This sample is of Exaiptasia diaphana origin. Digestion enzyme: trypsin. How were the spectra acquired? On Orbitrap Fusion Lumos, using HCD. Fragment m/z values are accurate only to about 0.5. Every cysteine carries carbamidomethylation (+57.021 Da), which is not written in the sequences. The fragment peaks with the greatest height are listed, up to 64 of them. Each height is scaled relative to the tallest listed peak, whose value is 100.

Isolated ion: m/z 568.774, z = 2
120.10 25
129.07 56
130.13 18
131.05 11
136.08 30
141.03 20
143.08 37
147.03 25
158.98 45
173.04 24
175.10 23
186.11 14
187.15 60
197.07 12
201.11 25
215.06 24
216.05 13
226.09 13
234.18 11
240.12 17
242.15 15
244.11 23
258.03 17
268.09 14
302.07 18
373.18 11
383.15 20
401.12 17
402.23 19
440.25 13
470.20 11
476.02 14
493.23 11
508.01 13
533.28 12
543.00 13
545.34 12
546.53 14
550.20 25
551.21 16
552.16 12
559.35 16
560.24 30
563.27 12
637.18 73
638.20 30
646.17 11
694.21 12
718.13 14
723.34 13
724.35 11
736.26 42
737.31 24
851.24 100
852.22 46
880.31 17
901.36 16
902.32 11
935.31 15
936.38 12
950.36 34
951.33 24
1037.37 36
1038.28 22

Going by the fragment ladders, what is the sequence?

The precursor at m/z 568.774, charge 2+, has a neutral mass of 1135.533 Da.

y series, read from the C-terminus, starting from water plus a proton (19.018):
y1 175.10: +156.08 = R
y? 550.20: +375.10 = a gap of unknown composition
y? 637.18: +86.98 = S
y? 736.26: +99.08 = V
y? 851.24: +114.98 = D
y? 950.36: +99.12 = V
y? 1037.37: +87.01 = S
The last y ion falls 99.17 short of MH+, which corresponds to V

b ladder, starting at 1.007 for a proton, read from the N-terminus:
b? 187.15: +186.14 = a gap that fits W, or A + D, or E + G, or S + V (order open)
b? 401.12: +213.97 = a gap that fits D + V, or L/I + T (order open)

Sequence with mass gaps: VSVDVS[gap 375.10]R.

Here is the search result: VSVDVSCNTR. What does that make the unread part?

Gap 375.10 -> C[Carbamidomethyl]NT (375.121)
Peptide mass: 1135.529 Da (calculated).

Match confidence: 99%
Matched peaks:
175.10 y1
550.20 y4
637.18 y5
736.26 y6
851.24 y7
950.36 y8
1037.37 y9
187.15 b2
401.12 b4
268.09 b3-H2O
383.15 b4-H2O
158.98 a2
373.18 a4
258.03 a3 or y2-H2O
638.20 y5 13C
737.31 y6 13C
852.22 y7 13C
951.33 y8 13C
1038.28 y9 13C